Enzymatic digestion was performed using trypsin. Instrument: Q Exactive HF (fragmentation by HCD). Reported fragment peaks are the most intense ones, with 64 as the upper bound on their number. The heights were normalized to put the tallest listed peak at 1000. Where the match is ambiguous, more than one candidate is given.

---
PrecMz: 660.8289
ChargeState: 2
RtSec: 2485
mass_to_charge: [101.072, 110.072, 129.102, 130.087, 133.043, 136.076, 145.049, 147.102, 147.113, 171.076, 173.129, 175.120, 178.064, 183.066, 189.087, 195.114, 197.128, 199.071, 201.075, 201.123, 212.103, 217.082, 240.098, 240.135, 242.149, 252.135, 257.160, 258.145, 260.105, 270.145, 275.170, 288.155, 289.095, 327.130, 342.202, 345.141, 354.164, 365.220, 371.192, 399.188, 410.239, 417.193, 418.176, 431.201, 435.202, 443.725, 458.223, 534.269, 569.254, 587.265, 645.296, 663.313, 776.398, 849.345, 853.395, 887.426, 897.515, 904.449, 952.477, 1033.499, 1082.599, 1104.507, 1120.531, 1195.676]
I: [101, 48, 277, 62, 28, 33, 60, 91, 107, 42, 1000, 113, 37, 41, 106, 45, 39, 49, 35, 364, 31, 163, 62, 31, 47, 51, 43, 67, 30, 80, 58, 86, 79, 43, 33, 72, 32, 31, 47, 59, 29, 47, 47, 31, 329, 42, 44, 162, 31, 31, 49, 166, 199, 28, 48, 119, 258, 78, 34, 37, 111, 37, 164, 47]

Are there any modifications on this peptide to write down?
Yes, namely carbamidomethylation on C9.

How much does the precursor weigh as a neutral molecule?
1319.643 Da, where the mass equals 2 times (m/z − 1.00728).

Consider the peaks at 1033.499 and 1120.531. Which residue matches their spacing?
It works out to 87.032, which fits serine (S) (residue mass 87.032).

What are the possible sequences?
SLSEQLEVC[Carbamidomethyl]QK
Posterior probability: 0.99
Alternative assignments: none

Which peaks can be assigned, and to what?
mz,ion
101.072,imm Q
129.102,y1-18
130.087,y1-17
133.043,imm C(cam)
147.113,y1
173.129,a2
189.087,int. SE-28
199.071,int. SE-18
201.123,b2
217.082,int. SE
242.149,int. QL
257.160,y2-18
258.145,y2-17
260.105,int. VC[Carbamidomethyl]
270.145,b3-18
275.170,y2
288.155,b3
289.095,int. C[Carbamidomethyl]Q
327.130,int. SEQ-18
342.202,int. LEV
345.141,int. SEQ
371.192,int. EQL
399.188,b4-18
417.193,b4
418.176,y3-17
435.202,y3
443.725,y7-18(2+)
458.223,int. LSEQ
534.269,y4
645.296,y5-18
663.313,y5
776.398,y6
887.426,y7-17
904.449,y7
1033.499,y8
1120.531,y9

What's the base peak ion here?
The peak at m/z 173.129 is the ion a2, which here means the first 2 residues (SL), charge 1+, minus CO.

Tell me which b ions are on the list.
b2, b3 and b4.

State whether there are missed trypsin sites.
No missed sites.